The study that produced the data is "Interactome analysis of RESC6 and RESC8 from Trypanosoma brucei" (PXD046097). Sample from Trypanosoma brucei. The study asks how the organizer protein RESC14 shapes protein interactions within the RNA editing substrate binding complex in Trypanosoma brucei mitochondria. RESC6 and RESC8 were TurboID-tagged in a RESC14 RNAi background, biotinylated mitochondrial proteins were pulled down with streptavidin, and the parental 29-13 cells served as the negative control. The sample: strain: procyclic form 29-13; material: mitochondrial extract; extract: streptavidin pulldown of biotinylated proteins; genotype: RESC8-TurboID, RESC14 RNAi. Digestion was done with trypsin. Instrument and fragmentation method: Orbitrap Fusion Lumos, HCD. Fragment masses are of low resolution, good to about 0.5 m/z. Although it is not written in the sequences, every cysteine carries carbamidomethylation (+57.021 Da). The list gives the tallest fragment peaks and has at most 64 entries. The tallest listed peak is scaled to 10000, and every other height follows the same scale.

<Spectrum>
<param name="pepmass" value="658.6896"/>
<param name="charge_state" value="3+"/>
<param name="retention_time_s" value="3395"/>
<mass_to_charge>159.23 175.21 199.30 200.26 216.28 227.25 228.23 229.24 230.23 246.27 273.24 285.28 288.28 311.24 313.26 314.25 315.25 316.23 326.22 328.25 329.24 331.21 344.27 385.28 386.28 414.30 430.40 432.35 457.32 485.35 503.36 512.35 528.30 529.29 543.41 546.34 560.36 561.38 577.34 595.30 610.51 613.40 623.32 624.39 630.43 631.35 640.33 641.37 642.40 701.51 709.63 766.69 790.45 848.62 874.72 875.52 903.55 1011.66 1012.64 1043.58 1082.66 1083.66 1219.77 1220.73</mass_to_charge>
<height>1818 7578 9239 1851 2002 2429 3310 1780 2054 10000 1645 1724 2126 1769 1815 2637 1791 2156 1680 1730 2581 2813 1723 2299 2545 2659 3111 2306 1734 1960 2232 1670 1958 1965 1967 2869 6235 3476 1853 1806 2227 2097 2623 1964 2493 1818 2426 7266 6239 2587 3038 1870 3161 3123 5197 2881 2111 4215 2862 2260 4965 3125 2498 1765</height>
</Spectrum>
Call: IITDNPTHAYFASLAAIR
Posterior probability: 0.99
Lower-ranked matches: n/a
Mods: none
Monoisotopic mass: 1973.0371 Da
Mass error: +5.0 ppm
Intensity explained: 37%
Protein: Uncharacterized protein (Tb11.02.4810, Q384X3)
Position in protein: 260-277
Observed mass: 1973.047 Da
Order taken from the database: P6-T7
Marked peaks: 175.21 [y1+], 288.28 [y2+], 430.40 [y4+], 543.41 [y5+], 630.43 [y6+], 701.51 [y7+], 848.62 [y8+], 1011.66 [y9+], 1082.66 [y10+], 1219.77 [y11+], 610.51 [y11++], 709.63 [y13++], 766.69 [y14++], 874.72 [y16++], 227.25 [b2+], 328.25 [b3+], 199.30 [a2+], 1012.64 [y9+ isotope], 1083.66 [y10+ isotope], 1220.73 [y11+ isotope]